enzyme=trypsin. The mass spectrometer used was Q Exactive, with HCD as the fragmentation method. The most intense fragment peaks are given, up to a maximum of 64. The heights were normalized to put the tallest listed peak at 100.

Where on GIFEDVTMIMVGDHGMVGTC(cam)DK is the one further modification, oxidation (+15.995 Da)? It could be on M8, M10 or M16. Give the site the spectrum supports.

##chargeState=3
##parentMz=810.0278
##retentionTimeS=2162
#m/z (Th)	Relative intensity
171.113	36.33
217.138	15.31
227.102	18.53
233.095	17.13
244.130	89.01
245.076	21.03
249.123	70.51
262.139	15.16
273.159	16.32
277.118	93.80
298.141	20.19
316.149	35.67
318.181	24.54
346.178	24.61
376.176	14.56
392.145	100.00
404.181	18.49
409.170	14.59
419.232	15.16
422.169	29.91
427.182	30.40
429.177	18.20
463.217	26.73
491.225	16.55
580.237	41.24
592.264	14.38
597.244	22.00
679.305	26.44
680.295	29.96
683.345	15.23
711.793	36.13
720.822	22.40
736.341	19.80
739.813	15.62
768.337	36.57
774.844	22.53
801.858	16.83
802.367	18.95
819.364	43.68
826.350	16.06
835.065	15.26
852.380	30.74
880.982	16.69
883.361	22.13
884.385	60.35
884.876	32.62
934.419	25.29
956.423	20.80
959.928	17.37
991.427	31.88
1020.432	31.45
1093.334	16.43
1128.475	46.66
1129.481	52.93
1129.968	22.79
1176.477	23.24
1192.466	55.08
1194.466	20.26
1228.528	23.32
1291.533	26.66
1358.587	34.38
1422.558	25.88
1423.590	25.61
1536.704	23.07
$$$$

The peptide is GIFEDVTMIMVGDHGM(ox)VGTC(cam)DK, with the modification on M16. For y9 at 1020.432, y11 at 1192.466 and y12 at 1291.533, M16 gives a match and placement on M10 gives none. The fragment evidence, y13++ at 711.793, y14++ at 768.337 and y11 at 1192.466, agrees with M16 but not with M8.

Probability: 99%
Peak assignments: [(262.14, "y2 +DK"), (422.17, "y3 +C(cam)"), (580.24, "y5 +GT"), (679.31, "y6 +V"), (826.35, "y7 +M(ox)"), (883.36, "y8 +G"), (1020.43, "y9 +H"), (1192.47, "y11 +GD"), (1291.53, "y12 +V"), (1422.56, "y13 +M"), (711.79, "y13++"), (768.34, "y14++ +I"), (884.39, "y16++ +TM"), (991.43, "y18++ +DV"), (1129.48, "y20++ +FE"), (171.11, "b2 +GI"), (318.18, "b3 +F"), (801.86, "b15++"), (244.13, "y2-H2O"), (819.36, "y8-CH4SO"), (956.42, "y9-CH4SO"), (1128.48, "y11-CH4SO"), (1358.59, "y13-CH4SO"), (852.38, "y16-CH4SO++"), (298.14, "internal DVT-H2O"), (316.15, "internal DVT"), (346.18, "internal TMI"), (392.15, "internal FED")]